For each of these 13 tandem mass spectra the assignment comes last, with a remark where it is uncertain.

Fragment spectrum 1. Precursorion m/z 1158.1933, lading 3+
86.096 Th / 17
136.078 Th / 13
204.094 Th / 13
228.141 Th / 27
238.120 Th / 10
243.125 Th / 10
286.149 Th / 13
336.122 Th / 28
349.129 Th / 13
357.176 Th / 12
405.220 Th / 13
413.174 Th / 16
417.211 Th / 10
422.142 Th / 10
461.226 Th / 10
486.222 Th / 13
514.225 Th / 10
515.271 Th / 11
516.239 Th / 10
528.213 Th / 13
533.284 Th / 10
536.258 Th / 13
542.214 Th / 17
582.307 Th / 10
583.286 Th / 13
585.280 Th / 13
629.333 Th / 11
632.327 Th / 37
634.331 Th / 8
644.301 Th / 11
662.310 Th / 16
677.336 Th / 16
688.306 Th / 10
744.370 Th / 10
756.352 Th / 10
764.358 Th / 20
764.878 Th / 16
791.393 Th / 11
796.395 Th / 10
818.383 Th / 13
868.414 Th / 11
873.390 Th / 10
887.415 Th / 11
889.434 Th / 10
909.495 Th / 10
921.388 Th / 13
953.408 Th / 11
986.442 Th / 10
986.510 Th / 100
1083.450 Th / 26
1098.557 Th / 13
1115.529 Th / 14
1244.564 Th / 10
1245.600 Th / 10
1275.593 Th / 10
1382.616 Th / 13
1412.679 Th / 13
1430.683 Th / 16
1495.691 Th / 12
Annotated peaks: 632.327 y5, 986.510 y8 +PAW, 1115.529 y9 +E, 1430.683 y12 +GEE, 764.358 y13++ +P, 336.122 b3 +DGY, 662.310 b6 +VQV, 1083.450 b9 +EEY, 1382.616 b12 +IAD, 1495.691 b13 +L, 286.149 y2-H2O, 516.239 y4-NH3, 644.301 b6-H2O, 357.176 int QVE, 486.222 int QVEE, 582.307 int PAWVQ, 86.096 imm(L/I), 136.078 imm(Y)
Matches:
* DGYVQVEEYIADLYSAEPGEEEPAWVQTER	very likely
Modified residues: none | Molecular formula: C154H222N36O56 | Intensity explained: 44% | Protein: Reticulocalbin-3 (RCN3, Q96D15) | Protein positions: 217-246 | Organism: Homo sapiens | Precursor neutral mass: 3471.558 Da

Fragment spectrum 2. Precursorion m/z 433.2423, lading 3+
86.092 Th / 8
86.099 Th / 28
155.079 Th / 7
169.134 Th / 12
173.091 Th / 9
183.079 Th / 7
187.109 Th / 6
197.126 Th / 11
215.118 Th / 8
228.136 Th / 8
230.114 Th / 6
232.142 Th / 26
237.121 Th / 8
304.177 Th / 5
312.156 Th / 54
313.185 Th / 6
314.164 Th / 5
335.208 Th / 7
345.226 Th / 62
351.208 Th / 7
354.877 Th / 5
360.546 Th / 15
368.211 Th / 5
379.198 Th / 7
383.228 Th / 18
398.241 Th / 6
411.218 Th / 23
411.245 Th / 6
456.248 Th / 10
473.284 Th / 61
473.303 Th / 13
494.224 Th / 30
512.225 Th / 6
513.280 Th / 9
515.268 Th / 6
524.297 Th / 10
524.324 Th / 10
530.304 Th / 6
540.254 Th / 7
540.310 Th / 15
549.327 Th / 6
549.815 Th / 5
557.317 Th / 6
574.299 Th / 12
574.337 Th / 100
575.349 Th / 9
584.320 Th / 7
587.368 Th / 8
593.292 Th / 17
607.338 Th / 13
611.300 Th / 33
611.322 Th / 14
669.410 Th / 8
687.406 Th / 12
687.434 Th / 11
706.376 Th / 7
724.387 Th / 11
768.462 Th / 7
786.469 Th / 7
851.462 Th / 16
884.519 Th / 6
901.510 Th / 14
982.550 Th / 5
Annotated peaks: 232.142 y2 +GR, 345.226 y3 +I, 473.284 y4 +Q, 574.337 y5 +T, 687.406 y6 +L, 786.469 y7 +V, 901.510 y8 +D, 549.327 y10++ +PV, 512.225 b5, 611.300 b6 +V, 724.387 b7 +L, 456.248 y4-NH3, 669.410 y6-H2O, 335.208 y6-H2O++, 768.462 y7-H2O, 982.550 y9-H2O, 540.310 y10-H2O++, 183.079 b2-H2O, 379.198 b4-H2O, 494.224 b5-H2O, 593.292 b6-H2O, 706.376 b7-H2O, 173.091 a2, 169.134 int PV-CO, 197.126 int PV, 230.114 int TQ, 312.156 int PVD, 86.099 imm(L/I)
Matches:
* EAPVDVLTQIGR	near certain
Modified residues: none | Molecular formula: C56H96N16O19 | Intensity explained: 65% | Protein: Voltage-gated monoatomic cation channel TMEM109 (TMEM109, Q9BVC6) | Protein positions: 48-59 | Organism: Homo sapiens | Precursor neutral mass: 1296.705 Da

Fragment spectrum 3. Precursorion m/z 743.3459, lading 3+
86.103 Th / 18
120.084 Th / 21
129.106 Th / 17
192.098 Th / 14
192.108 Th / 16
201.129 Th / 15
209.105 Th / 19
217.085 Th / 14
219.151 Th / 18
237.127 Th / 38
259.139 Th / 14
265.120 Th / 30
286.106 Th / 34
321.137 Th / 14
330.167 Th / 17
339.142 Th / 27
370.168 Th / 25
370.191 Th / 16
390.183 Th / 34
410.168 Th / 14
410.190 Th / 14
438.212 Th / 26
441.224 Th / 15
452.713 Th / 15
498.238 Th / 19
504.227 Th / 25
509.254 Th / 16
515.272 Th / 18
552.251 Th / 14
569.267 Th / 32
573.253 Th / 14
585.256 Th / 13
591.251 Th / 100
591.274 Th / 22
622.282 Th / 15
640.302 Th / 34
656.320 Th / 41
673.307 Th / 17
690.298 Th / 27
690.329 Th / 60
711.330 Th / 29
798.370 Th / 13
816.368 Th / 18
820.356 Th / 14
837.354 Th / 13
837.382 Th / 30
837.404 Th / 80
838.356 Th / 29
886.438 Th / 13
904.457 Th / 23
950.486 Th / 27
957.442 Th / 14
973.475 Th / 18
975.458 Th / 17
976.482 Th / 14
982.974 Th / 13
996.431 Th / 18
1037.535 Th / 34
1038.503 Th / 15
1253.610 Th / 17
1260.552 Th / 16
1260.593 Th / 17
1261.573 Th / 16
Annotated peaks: 390.183 y3 +HAY, 504.227 y4 +N, 591.251 y5 +S, 690.329 y6 +V, 837.382 y7 +F, 950.486 y8 +L, 1037.535 y9 +S, 1253.610 y11 +SE, 265.120 b2 +YT, 975.458 b11, 573.253 y5-H2O, 673.307 y6-NH3, 820.356 y7-NH3, 410.190 y7-H2O++, 973.475 y20-H2O++, 816.368 b9-NH3, 957.442 b11-H2O, 1260.552 b14-H2O, 237.127 a2, 330.167 int ESL, 339.142 int SNH, 438.212 int VSNH, 498.238 int PSGQAG, 120.084 imm(F)
Matches:
* YTPSGQAGAAASESLFVSNHAY	very likely
Modified residues: none | Molecular formula: C98H142N26O34 | Intensity explained: 44% | Protein: Fructose-bisphosphate aldolase A (ALDOA, P04075) | Protein positions: 343-364 | Organism: Homo sapiens | Precursor neutral mass: 2227.016 Da

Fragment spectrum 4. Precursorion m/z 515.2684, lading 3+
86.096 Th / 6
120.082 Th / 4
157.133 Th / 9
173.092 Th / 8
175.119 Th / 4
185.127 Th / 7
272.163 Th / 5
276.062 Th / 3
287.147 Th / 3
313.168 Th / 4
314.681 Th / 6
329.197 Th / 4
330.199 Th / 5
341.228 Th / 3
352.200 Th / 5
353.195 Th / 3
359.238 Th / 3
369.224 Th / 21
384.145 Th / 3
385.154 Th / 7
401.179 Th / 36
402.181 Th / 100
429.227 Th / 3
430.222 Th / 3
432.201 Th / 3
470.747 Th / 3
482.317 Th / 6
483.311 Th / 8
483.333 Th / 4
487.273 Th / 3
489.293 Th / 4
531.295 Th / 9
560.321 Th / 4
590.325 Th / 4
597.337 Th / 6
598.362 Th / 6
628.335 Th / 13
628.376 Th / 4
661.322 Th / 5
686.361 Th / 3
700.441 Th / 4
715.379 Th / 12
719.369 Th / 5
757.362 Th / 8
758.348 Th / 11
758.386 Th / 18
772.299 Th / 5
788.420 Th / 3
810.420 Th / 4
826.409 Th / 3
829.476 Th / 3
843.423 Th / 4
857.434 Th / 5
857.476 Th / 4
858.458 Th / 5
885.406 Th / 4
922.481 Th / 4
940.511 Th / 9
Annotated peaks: 175.119 y1 +R, 359.238 y3 +AL, 531.295 y5 +GD, 628.335 y6 +P, 715.379 y7 +S, 843.423 y8 +Q, 470.747 y9++ +P, 185.127 b2 +AI, 272.163 b3 +S, 430.222 b5 +SA, 341.228 y3-H2O, 826.409 y8-NH3, 922.481 y9-H2O, 157.133 a2, 86.096 imm(L/I)
Matches:
* AISSASSPQSPGDALR	very likely
Modified residues: none | Molecular formula: C63H106N20O25 | Intensity explained: 19% | Protein: Zinc finger RNA-binding protein (ZFR, Q96KR1) | Protein positions: 954-969 | Organism: Homo sapiens | Precursor neutral mass: 1542.783 Da

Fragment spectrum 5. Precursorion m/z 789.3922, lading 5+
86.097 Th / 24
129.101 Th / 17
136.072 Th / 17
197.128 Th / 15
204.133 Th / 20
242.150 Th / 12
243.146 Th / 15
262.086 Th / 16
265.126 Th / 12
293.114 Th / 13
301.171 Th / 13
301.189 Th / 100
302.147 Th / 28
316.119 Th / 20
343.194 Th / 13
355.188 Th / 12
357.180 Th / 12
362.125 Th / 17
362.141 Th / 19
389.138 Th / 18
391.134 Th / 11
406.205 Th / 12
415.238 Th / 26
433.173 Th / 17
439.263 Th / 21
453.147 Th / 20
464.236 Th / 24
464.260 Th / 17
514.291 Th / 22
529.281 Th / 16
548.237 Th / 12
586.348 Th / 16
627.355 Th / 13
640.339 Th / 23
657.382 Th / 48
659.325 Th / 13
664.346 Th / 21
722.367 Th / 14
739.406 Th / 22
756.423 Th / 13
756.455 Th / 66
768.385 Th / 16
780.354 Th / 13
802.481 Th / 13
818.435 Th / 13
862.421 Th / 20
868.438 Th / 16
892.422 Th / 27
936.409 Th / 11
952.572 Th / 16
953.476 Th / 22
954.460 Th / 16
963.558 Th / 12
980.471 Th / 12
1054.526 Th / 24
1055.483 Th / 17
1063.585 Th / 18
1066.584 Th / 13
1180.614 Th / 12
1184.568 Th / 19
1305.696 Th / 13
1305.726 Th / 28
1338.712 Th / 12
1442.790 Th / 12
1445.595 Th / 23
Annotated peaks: 204.133 y2 +GK, 301.189 y3 +P, 464.260 y4 +Y, 664.346 y6 +EA, 1184.568 y10, 243.146 b2 +KN, 657.382 b6, 756.455 b7 +V, 952.572 b9 +PV, 640.339 b6-NH3, 739.406 b7-NH3, 316.119 int DEA, 357.180 int LEN, 391.134 int TC[Carbamidomethyl]E, 415.238 int PFGL, 439.263 int PVLE, 453.147 int C[Carbamidomethyl]EY, 86.097 imm(L/I)
Matches:
* KNPFGLVPVLENSQGQLIYESAITC[Carbamidomethyl]EYLDEAYPGK	toss-up
Precursor neutral mass: 3941.925 Da

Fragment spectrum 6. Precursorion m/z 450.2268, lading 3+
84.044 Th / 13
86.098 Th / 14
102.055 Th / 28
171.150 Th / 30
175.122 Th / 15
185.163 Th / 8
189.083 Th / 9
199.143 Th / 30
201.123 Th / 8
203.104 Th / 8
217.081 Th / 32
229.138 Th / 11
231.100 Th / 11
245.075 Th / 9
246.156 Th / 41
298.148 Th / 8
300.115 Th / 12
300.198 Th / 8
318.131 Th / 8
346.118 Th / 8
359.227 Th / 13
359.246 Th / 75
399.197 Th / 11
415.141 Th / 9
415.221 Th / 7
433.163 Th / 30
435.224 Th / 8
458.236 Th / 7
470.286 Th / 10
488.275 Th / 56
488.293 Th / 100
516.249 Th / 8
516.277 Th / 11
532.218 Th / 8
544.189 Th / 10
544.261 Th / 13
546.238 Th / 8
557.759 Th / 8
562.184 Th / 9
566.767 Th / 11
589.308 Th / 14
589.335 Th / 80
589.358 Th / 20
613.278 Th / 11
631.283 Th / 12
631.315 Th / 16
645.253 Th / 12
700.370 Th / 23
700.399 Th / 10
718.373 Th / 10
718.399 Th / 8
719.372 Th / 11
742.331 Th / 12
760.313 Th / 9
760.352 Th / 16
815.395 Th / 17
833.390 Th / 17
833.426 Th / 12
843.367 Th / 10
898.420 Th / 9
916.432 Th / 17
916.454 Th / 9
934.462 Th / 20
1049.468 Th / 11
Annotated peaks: 175.122 y1 +R, 246.156 y2 +A, 359.246 y3 +L, 488.275 y4 +E, 589.335 y5 +T, 718.373 y6 +E, 833.390 y7 +D, 934.462 y8 +T, 1049.468 y9 +D, 199.143 b2 +VV, 415.221 b4 +TD, 516.277 b5 +T, 631.283 b6 +D, 700.370 y6-H2O, 815.395 y7-H2O, 916.432 y8-H2O, 566.767 y10-H2O++, 613.278 b6-H2O, 742.331 b7-H2O, 843.367 b8-H2O, 171.150 a2, 201.123 int VT, 203.104 int ET-CO, 217.081 int TD, 231.100 int ET, 245.075 int DE, 318.131 int TDT, 84.044 imm(E-H2O), 86.098 imm(L/I), 102.055 imm(E)
Matches:
* VVTDTDETELAR	near certain
Modified residues: none | Molecular formula: C55H93N15O24 | Intensity explained: 58% | Protein: Eukaryotic translation initiation factor 2 subunit 1 (EIF2S1, P05198) | Protein positions: 277-288 | Organism: Homo sapiens | Precursor neutral mass: 1347.659 Da

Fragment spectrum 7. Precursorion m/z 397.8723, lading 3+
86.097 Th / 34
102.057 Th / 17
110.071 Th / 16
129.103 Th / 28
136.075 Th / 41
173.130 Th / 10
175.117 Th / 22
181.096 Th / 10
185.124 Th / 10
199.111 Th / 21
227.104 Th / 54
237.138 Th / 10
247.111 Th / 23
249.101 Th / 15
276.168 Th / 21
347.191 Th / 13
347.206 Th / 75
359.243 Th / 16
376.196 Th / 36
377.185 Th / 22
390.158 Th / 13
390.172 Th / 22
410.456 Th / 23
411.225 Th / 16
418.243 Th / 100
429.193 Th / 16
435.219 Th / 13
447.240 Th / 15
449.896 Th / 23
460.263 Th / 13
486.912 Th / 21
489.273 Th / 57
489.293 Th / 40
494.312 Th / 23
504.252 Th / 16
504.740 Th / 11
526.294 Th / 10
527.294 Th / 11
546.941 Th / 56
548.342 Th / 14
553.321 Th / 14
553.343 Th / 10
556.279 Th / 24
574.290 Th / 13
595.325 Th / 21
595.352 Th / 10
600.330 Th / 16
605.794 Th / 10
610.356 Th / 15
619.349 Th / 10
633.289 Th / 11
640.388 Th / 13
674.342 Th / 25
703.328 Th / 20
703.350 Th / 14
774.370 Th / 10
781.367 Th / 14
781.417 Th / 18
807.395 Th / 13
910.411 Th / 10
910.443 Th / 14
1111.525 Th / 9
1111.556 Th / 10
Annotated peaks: 175.117 y1 +R, 276.168 y2 +T, 347.206 y3 +A, 418.243 y4 +A, 489.273 y5 +A, 504.252 y9++, 411.225 b4, 574.290 b5 +Y, 703.328 b6 +E, 774.370 b7 +A, 556.279 b5-H2O, 86.097 imm(L/I), 102.057 imm(E), 136.075 imm(Y)
Matches:
* LAPEYEAAATR	near certain
Modified residues: none | Molecular formula: C52H82N14O18 | Intensity explained: 35% | Protein: Protein disulfide-isomerase A3 (PDIA3, P30101) | Protein positions: 63-73 | Organism: Homo sapiens | Precursor neutral mass: 1190.595 Da

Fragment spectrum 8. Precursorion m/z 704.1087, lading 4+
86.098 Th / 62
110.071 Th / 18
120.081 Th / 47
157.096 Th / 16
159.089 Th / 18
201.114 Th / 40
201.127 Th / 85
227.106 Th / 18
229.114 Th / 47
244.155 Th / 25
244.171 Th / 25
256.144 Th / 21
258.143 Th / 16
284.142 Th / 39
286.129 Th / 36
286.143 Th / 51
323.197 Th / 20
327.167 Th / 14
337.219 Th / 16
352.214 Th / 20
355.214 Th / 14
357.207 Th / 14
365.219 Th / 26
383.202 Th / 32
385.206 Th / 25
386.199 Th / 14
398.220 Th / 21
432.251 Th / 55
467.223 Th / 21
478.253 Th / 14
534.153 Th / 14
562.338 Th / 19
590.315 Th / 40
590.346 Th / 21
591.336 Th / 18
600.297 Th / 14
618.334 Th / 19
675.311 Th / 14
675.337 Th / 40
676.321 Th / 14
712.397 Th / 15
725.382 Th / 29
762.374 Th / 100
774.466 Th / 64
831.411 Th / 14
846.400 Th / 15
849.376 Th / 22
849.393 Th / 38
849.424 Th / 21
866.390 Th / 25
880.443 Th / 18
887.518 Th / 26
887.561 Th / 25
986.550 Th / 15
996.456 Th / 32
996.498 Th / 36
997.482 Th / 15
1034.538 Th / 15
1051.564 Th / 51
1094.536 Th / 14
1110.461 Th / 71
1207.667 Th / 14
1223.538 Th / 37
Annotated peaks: 432.251 y4, 675.337 y7 +GAD, 762.374 y8 +S, 849.393 y9 +S, 996.456 y10 +F, 229.114 b2 +DL, 286.143 b3 +G, 385.206 b4 +V, 712.397 b7 +LDV, 600.297 y6-H2O, 831.411 y9-H2O, 201.127 a2, 258.143 a3, 383.202 int PWV, 86.098 imm(L/I), 110.071 imm(H), 120.081 imm(F), 159.089 imm(W)
Matches:
* DLGVLDVIFHPTQPWVFSSGADGTVR	very likely
Modified residues: none | Molecular formula: C129H193N33O38 | Intensity explained: 39% | Protein: Ribosome biogenesis protein BOP1 (BOP1, Q14137) | Protein positions: 718-743 | Organism: Homo sapiens | Precursor neutral mass: 2812.406 Da

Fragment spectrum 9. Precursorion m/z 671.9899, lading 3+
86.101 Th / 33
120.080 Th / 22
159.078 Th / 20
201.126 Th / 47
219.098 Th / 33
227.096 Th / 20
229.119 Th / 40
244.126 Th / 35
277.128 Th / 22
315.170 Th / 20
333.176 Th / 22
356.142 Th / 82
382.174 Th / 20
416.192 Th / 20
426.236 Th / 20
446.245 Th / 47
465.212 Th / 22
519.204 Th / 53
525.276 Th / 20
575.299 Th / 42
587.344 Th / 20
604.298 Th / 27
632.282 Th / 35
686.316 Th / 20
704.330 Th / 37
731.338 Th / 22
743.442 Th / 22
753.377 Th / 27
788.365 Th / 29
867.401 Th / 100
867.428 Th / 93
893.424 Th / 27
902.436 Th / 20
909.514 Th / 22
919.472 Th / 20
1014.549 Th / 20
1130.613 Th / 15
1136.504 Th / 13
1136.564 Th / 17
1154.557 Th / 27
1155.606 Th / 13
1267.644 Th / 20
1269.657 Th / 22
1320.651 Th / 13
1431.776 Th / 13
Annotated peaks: 333.176 y3 +EGK, 575.299 y5 +EI, 867.401 y7 +YE, 1154.557 y10 +SSI, 1267.644 y11 +L, 893.424 y15++, 229.119 b2 +DL, 315.170 y3-H2O, 1136.564 y10-H2O, 201.126 a2, 356.142 int PEE
Matches:
* DLPEEYLSSIYEEIEGK	very likely
Modified residues: none | Molecular formula: C90H136N18O34 | Intensity explained: 33% | Protein: Brefeldin A-inhibited guanine nucleotide-exchange protein 2 (ARFGEF2, Q9Y6D5) | Protein positions: 809-825 | Organism: Homo sapiens | Precursor neutral mass: 2012.948 Da

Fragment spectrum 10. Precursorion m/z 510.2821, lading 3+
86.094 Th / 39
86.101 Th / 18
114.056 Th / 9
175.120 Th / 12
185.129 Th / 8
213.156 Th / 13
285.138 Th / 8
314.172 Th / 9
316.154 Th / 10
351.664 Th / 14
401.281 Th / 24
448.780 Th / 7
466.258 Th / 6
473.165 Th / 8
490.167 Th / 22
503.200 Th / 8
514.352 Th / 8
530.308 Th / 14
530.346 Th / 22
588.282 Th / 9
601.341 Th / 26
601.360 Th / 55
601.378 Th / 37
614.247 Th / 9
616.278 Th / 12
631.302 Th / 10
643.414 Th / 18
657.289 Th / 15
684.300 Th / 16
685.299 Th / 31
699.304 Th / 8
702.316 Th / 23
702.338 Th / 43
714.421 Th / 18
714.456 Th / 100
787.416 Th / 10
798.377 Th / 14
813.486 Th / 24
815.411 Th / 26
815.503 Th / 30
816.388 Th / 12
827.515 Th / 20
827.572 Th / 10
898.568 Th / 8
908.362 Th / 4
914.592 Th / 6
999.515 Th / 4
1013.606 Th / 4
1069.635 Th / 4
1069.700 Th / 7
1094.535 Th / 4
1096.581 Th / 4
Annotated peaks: 175.120 y1 +R, 401.281 y3 +LL, 601.360 y5 +AE, 714.456 y6 +I, 827.515 y7 +I, 898.568 y8 +A, 1069.635 y10 +GN, 213.156 b2 +IV, 702.316 b7, 815.411 b8 +I, 999.515 b10 +IA, 614.247 b6-NH3, 684.300 b7-H2O, 685.299 b7-NH3, 798.377 b8-NH3, 86.094 imm(L/I)
Matches:
* IVSC[Carbamidomethyl]GNAIIAELLR	very likely
Modified residues: carbamidomethylation on C4 | Molecular formula: C66H117N19O20S | Intensity explained: 45% | Protein: WASH complex subunit 5 (WASHC5, Q12768) | Protein positions: 18-31 | Organism: Homo sapiens | Precursor neutral mass: 1527.824 Da

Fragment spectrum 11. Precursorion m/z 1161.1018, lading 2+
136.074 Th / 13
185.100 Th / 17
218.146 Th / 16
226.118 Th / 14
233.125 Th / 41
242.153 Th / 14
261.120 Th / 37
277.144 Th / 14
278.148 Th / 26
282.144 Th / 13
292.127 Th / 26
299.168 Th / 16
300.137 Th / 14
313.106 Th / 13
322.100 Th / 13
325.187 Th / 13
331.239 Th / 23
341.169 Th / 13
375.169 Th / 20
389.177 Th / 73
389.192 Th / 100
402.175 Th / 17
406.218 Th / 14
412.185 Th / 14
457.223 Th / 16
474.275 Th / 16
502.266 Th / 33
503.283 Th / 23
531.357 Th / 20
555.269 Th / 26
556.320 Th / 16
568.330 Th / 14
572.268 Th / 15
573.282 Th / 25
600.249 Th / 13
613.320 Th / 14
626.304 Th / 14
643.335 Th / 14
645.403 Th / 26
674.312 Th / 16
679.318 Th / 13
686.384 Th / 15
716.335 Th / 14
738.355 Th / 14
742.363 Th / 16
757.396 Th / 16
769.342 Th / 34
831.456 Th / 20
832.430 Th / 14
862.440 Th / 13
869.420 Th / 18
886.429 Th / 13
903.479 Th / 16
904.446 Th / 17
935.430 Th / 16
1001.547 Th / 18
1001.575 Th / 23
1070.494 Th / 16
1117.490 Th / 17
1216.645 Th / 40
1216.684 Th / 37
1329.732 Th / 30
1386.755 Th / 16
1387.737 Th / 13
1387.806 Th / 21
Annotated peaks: 218.146 y2 +AK, 331.239 y3 +I, 531.357 y5 +TV, 645.403 y6 +N, 831.456 y8 +AD, 1001.575 y10 +GL, 1216.645 y12 +SQ, 1329.732 y13 +I, 1386.755 y14 +G, 935.430 b8, 282.144 b3-H2O, 757.396 b7-H2O, 502.266 int PYQI, 136.074 imm(Y)
Matches:
* TTPYQIAC[Carbamidomethyl]GISQGLADNTVIAK	very likely
Modified residues: carbamidomethylation on C8 | Molecular formula: C100H165N27O34S | Intensity explained: 23% | Protein: Threonine--tRNA ligase 1, cytoplasmic (TARS1, P26639) | Protein positions: 100-121 | Organism: Homo sapiens | Precursor neutral mass: 2320.189 Da

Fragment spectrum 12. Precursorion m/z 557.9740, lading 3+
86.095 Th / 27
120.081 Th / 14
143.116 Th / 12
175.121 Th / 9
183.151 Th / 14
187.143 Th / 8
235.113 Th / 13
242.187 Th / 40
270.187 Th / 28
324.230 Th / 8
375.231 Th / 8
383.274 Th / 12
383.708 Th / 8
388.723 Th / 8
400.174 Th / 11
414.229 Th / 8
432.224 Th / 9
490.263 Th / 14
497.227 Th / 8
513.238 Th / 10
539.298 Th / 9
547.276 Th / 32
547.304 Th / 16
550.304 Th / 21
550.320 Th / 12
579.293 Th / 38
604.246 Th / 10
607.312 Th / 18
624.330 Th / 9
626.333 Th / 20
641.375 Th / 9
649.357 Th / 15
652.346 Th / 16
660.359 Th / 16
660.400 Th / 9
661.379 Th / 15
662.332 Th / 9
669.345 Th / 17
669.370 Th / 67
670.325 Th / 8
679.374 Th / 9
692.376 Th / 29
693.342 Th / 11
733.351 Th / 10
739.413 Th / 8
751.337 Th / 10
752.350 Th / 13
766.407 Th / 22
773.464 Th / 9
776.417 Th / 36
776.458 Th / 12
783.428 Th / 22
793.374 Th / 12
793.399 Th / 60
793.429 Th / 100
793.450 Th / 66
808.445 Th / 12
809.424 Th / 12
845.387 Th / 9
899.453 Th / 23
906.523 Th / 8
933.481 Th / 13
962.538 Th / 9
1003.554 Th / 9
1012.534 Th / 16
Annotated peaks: 175.121 y1 +R, 490.263 y4 +IDS, 547.276 y5 +G, 660.359 y6 +L, 773.464 y7 +I, 933.481 y8 +C[Carbamidomethyl], 513.238 b5, 626.333 b6 +I, 739.413 b7 +L, 899.453 b8 +C[Carbamidomethyl], 1012.534 b9 +I, 86.095 imm(L/I)
Matches:
* SRPDGILC[Carbamidomethyl]ILGIDSR	very likely
Modified residues: carbamidomethylation on C8 | Molecular formula: C70H122N22O23S | Intensity explained: 17% | Protein: Dynein axonemal assembly factor 9 (DNAAF9, Q5TEA3) | Protein positions: 45-59 | Organism: Homo sapiens | Precursor neutral mass: 1670.900 Da

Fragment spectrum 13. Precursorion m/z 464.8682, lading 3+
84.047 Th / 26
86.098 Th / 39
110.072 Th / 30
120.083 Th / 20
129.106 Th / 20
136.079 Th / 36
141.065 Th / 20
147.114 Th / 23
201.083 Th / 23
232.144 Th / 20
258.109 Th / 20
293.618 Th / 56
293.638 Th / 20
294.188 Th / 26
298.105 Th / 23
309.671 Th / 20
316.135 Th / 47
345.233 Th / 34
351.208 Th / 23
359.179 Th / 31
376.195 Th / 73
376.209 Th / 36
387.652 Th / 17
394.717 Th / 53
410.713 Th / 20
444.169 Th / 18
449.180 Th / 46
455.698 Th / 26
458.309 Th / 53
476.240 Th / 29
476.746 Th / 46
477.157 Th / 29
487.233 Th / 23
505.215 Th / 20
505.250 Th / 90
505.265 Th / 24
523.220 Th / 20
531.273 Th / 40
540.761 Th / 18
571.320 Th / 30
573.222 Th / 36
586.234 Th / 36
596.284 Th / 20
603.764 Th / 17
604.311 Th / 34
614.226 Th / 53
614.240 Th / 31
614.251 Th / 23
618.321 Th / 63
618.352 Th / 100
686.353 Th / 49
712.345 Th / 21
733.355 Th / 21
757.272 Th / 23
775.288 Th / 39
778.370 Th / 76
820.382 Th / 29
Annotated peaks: 376.195 y3 +NSR, 618.321 y5 +LE, 733.355 y6 +D, 820.382 y7 +S, 603.764 y11++, 258.109 b3 +ADA, 444.169 b5 +EG, 573.222 b6 +E, 775.288 b8 +SD, 487.233 y4-H2O, 757.272 b8-H2O, 86.098 imm(L/I)
Matches:
* ADAEGESDLENSR	near certain
Modified residues: none | Molecular formula: C53H85N17O27 | Intensity explained: 21% | Protein: Talin-1 (TLN1, Q9Y490) | Protein positions: 842-854 | Organism: Homo sapiens | Precursor neutral mass: 1391.583 Da

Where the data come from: Species of origin: Homo sapiens. Deep one-shot shotgun proteome profiling of an adult human dermal fibroblast cell line using a two-meter monolithic silica C18 capillary column without prefractionation. Triplicate measurements were merged to build a customised protein database for a project on iPS cells. Digest: trypsin. What were the spectra measured on? TripleTOF 5600.